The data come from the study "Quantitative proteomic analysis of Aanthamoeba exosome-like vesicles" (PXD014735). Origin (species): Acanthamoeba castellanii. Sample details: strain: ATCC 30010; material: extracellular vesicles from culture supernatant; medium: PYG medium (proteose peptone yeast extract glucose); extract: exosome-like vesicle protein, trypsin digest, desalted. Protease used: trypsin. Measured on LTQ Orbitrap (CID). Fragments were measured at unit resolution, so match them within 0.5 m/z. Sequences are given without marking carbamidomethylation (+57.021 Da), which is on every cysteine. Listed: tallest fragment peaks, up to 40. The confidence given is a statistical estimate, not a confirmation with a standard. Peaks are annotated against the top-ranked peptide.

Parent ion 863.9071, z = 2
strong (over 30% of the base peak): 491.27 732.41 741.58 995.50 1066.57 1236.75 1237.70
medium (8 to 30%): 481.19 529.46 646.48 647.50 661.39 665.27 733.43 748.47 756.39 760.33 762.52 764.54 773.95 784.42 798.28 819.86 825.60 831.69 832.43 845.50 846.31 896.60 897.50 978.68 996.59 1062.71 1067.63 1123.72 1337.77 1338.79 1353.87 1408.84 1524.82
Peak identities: 491.27 y5; 661.39 y7 +GI; 732.41 y8 +A; 831.69 y9 +V; 1062.71 y11 +CA; 481.19 b4; 665.27 b6 +IA; 825.60 b7 +C; 896.60 b8 +A; 995.50 b9 +V; 1066.57 b10 +A; 1123.72 b11 +G; 1236.75 b12 +I; 1337.77 b13 +T; 1408.84 b14 +A; 762.52 b15^2 +D; 647.50 b6-18; 733.43 y8 M+1; 996.59 b9 M+1; 1067.63 b10 M+1; 1237.70 b12 M+1
Peptide matches:
1. IDDHIACAVAGITADAN [99%]
Formula: C71H115N21O27S | Monoisotopic mass: 1725.7992 Da | Taxon: Acanthamoeba castellanii | Measured neutral mass: 1725.800 Da | Order not fixed by the main ion series: I1-H4, I5-A6, A16-N17